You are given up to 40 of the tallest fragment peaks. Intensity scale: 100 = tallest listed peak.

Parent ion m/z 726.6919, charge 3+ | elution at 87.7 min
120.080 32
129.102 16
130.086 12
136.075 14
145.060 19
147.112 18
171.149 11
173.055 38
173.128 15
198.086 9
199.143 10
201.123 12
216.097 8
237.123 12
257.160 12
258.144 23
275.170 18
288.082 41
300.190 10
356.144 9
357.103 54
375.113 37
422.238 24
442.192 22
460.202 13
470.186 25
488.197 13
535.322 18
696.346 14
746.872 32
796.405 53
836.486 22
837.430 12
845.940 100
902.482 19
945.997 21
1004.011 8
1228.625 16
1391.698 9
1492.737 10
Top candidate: unidentified

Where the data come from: The sample is from Nitrososphaera viennensis EN76. Sample conditions: strain: EN76; material: membrane protein complex (ammonia monooxygenase band); treatment: DSSO cross-linking; medium: freshwater medium with ammonium chloride and pyruvate, continuous culture; extract: DDM membrane extract, BN-PAGE band 7. The proteins had been digested by trypsin. The spectra come from Q Exactive HF, and fragmentation was by HCD.